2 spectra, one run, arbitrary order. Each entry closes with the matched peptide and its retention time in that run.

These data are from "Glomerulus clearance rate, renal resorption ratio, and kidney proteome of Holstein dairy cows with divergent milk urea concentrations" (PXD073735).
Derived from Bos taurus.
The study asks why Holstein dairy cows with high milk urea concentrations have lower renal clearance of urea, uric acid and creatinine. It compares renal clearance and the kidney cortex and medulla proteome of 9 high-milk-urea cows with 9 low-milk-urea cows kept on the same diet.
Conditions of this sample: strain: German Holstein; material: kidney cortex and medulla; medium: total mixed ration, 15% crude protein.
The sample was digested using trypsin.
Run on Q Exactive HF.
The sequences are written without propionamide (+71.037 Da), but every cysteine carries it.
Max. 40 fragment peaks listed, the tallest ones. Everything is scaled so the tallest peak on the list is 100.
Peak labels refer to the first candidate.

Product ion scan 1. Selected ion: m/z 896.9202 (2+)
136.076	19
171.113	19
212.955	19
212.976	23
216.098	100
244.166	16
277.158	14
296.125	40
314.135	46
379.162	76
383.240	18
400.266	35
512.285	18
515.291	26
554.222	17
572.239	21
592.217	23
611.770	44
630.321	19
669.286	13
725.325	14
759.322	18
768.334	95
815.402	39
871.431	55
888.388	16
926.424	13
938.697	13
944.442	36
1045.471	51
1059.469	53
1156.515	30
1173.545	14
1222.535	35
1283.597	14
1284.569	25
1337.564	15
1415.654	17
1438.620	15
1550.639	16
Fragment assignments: 383.240 (y3 +HVK); 512.285 (y4 +E); 871.431 (y7 +PFD); 1045.471 (y8 +C); 1173.545 (y9 +Q); 216.098 (b2 +SQ); 379.162 (b3 +Y); 1156.515 (y9-NH3); 1283.597 (y10-H2O); 1284.569 (y10-NH3); 725.325 (int(PFDEHV)); 136.076 (immonium Y)
Match: SQYLQQCPFDEHVK
Confidence in the match: 0.99
RT: 49.3 min

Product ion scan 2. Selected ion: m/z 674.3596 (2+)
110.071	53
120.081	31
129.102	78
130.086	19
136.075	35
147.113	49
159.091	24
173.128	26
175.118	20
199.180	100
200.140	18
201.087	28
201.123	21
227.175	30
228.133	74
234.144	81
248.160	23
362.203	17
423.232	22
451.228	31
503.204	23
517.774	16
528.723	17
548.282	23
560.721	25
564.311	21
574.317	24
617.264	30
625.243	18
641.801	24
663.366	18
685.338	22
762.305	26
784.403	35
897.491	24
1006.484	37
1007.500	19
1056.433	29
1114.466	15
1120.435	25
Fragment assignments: 147.113 (y1 +K); 248.160 (y2 +T); 362.203 (y3 +N); 548.282 (y4 +W); 685.338 (y5 +H); 784.403 (y6 +V); 897.491 (y7 +L); 517.774 (y8++ +H); 574.317 (y9++ +L); 201.087 (b2 +AE); 451.228 (b4 +LH); 564.311 (b5 +L); 129.102 (y1-H2O); 130.086 (y1-NH3); 423.232 (a4); 110.071 (immonium H); 159.091 (immonium W)
Match: AELHLVHWNTK
Confidence in the match: 0.99
RT: 66.5 min